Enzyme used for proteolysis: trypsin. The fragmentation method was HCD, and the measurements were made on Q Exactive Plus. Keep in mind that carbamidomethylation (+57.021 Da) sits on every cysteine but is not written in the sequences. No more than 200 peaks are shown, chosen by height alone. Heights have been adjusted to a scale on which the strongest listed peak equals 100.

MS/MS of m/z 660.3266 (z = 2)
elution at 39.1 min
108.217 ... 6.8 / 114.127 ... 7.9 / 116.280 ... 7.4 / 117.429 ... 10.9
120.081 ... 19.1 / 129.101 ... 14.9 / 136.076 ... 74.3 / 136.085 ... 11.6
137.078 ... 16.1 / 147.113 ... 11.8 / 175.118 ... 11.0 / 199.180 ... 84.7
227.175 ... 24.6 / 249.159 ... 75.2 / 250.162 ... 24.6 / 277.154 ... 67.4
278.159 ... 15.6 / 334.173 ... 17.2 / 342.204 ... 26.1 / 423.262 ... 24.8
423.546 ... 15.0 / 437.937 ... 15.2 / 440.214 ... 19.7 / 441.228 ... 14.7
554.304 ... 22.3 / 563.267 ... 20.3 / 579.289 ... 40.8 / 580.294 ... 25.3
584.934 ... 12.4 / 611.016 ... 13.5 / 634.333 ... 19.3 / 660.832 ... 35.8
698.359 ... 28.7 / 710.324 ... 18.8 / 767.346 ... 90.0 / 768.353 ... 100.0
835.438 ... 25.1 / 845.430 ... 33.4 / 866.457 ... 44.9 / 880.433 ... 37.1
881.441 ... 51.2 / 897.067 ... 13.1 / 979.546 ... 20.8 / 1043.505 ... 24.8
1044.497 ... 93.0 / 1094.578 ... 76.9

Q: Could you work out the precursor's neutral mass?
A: 1318.639 Da, where the mass equals 2 times (m/z − 1.00728).

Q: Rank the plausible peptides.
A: LYYLGMPYGSR
Confidence in the match: confident

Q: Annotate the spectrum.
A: 175.12 y1 | 579.29 y5 | 710.32 y6 | 767.35 y7 | 880.43 y8 | 1043.51 y9 | 277.15 b2 | 440.21 b3 | 249.16 a2 | 334.17 int(YLG) | 136.08 imm Y | 137.08 imm Y M+1 | 250.16 a2 M+1 | 278.16 b2 M+1 | 580.29 y5 M+1